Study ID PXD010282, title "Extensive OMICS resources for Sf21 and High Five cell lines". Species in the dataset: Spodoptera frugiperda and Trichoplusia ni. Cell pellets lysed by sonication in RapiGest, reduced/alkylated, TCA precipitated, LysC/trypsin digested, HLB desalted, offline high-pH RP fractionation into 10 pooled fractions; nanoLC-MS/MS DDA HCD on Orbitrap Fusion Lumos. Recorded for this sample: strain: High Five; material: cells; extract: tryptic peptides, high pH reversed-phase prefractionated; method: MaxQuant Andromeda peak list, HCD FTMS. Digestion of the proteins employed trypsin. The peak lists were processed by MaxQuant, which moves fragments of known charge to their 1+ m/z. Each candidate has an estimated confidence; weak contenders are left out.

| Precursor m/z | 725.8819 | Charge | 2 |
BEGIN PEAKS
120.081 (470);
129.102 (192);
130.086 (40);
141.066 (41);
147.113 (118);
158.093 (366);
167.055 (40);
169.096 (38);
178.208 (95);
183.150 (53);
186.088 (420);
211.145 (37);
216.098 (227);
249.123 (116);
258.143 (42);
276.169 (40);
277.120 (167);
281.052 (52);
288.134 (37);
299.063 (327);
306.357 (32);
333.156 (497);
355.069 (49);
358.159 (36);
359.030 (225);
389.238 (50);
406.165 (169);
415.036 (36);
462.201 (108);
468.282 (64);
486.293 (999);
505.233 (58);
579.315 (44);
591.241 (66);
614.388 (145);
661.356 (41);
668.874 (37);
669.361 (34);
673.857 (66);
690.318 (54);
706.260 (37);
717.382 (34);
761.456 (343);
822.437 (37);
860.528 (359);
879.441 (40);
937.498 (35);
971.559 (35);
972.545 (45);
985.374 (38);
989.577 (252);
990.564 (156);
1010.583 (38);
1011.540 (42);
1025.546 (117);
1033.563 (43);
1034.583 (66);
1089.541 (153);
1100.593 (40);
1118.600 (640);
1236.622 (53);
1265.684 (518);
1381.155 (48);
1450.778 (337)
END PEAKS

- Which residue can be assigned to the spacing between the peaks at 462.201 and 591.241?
  The distance between the peaks is 129.040, which fits the residue mass of glutamate (E), 129.043.

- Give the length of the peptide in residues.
  The peptide is 12 residues long.

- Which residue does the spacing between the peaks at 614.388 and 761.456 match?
  They sit 147.068 apart, and that matches phenylalanine (F) (residue mass 147.068).

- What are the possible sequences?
  NAFEEVFKPLEK, 99%

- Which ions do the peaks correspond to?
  {"486.293": "y(4)", "1118.600": "y(9)", "1265.684": "y(10)", "333.156": "b(3)", "120.081": "Imm-F", "186.088": "b(2)", "158.093": "a(2)", "860.528": "y(7)", "761.456": "y(6)", "989.577": "y(8)", "129.102": "y(1)-H2O", "406.165": "internal FEE", "277.120": "internal FE", "614.388": "y(5)", "147.113": "y(1)", "249.123": "internal FE-CO", "462.201": "b(4)", "591.241": "b(5)", "468.282": "y(4)-H2O", "505.233": "internal FEEV", "690.318": "b(6)", "183.150": "internal PL-CO", "389.238": "y(3)", "972.545": "y(8)-NH3", "258.143": "y(2)-H2O", "276.169": "internal FK", "1100.593": "y(9)-H2O", "130.086": "y(1)-NH3", "668.874": "y(11)(2+)", "211.145": "internal PL", "358.159": "internal EEV", "971.559": "y(8)-H2O", "717.382": "precursor-NH3(2+)"}

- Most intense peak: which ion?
  mz=486.293; ion=y(4); description=the last 4 residues (PLEK), charge 1+

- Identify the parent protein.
  oligopeptidase A (LOC113498031, A0A7E5VZF6, Trichoplusia ni), residues 87 to 98.